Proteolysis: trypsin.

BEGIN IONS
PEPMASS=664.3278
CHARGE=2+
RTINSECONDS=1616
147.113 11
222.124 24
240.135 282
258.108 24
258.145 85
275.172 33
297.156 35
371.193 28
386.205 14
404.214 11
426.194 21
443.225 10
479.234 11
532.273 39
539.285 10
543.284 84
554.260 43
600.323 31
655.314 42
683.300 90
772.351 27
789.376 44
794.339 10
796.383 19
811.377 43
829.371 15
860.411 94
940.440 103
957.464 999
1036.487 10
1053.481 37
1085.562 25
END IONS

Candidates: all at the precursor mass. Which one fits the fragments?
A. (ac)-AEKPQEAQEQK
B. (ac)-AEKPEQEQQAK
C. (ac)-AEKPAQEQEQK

The answer is C, (ac)-AEKPAQEQEQK. The counts of b and y ions that match are 12 for A, 7 for B and 14 for C.

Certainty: 99%
Fragment matches:
y8	957.464
y8-NH3	940.440
y7	860.411
internal PAQEQE	683.300
y2-NH3	258.145
y9 2+	543.284
y6	789.376
internal PAQEQ	554.260
y4	532.273
b9	1053.481
internal PAQ	297.156
y2	275.172
b3	371.193
y6-NH3	772.351
y9	1085.562
internal QE	258.108
b7	796.383
y3-H2O	386.205
y8 2+	479.234
y3	404.214
y1	147.113
b5	539.285